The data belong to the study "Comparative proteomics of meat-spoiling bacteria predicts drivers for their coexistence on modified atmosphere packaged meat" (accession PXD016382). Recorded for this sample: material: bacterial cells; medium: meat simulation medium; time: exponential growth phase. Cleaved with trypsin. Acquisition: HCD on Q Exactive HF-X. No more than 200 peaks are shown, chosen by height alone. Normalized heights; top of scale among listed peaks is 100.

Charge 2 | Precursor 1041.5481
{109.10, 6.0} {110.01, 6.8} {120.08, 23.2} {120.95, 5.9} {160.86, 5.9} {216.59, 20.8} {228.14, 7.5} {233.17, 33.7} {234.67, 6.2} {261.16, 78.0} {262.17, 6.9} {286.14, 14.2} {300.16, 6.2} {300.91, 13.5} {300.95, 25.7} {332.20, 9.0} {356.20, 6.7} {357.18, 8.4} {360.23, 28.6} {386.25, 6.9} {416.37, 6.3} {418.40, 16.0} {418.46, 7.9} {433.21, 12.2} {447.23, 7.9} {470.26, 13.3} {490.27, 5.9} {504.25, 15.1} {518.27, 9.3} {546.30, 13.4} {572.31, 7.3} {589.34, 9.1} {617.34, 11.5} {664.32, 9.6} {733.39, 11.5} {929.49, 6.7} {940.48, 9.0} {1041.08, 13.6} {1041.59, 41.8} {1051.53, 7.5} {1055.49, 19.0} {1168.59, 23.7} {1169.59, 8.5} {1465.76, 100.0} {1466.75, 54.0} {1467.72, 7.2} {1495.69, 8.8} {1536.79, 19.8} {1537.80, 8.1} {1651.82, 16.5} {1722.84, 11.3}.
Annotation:
y13	1465.76
b2	261.16
y13 isotope	1466.75
a2	233.17
b3	360.23
y10	1168.59
immonium F	120.08
y14	1536.79
y9	1055.49
y15	1651.82
internal VAD	286.14
b5	546.30
b6	617.34
y13++	733.39
y16	1722.84
y6	664.32
a6	589.34
y8	940.48
y10 isotope	1169.59
internal VADA	357.18
y14 isotope	1537.80
b2 isotope	262.17
Sequences that fit:
* IFVADAPSILDYLSEEATK	0.99
Chemical formula: C95H148N20O32
Error: +11.9 ppm
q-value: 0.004